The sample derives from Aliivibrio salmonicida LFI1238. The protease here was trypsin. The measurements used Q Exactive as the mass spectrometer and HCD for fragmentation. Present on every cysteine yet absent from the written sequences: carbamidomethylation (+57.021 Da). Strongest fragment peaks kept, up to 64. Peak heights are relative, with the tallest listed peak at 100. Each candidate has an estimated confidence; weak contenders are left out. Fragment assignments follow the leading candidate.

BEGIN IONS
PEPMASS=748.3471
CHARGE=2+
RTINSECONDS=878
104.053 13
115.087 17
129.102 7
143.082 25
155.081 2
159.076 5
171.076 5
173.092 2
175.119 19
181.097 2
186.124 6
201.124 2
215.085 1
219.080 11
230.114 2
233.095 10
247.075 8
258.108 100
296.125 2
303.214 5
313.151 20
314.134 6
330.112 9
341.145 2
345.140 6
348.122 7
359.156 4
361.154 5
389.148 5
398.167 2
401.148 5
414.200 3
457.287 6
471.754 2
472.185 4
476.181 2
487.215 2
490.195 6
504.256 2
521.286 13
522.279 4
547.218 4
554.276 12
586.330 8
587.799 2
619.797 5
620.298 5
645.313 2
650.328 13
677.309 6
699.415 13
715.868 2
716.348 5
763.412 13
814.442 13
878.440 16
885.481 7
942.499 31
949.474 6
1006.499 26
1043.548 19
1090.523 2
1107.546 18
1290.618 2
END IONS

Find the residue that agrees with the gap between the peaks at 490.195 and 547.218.
The step is 57.023; glycine (G) has residue mass 57.021 and matches it.

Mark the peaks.
175.119 y1+ +R
303.214 y2+ +K
521.286 y4+ +AM[Oxidation]
650.328 y5+ +E
763.412 y6+ +I
878.440 y7+ +D
949.474 y8+ +A
1006.499 y9+ +G
1107.546 y10+ +T
554.276 y10++
619.797 y11++ +M
677.309 y12++ +D
143.082 b2+ +AA
258.108 b3+ +D
389.148 b4+ +M
490.195 b5+ +T
547.218 b6+ +G
457.287 y4-CH4SO+
504.256 y4-NH3+
586.330 y5-CH4SO+
699.415 y6-CH4SO+
814.442 y7-CH4SO+
885.481 y8-CH4SO+
942.499 y9-CH4SO+
1043.548 y10-CH4SO+
1090.523 y10-NH3+
522.279 y10-CH4SO++
587.799 y11-CH4SO++
645.313 y12-CH4SO++
472.185 b5-H2O+
115.087 a2+
230.114 a3+
361.154 a4+
716.348 p-CH4SO++
159.076 internal-TG
215.085 internal-MT-H2O
219.080 internal-AM[Oxidation]
233.095 internal-MT
247.075 internal-DM
330.112 internal-DMT-H2O
345.140 internal-TGAD
348.122 internal-DMT
104.053 imm. M
620.298 y11++ isotope

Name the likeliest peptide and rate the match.
AADMTGADIEAM[Oxidation]KR - very strong

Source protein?
Large ribosomal subunit protein uL11 (rplK, B6ENR7), residues 114 to 127.

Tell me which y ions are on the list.
y1, y2, y4, y5, y6, y7, y8, y9, y10, y11 and y12.

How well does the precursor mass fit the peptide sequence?
The computed m/z is 748.3476; the error is therefore -0.7 ppm.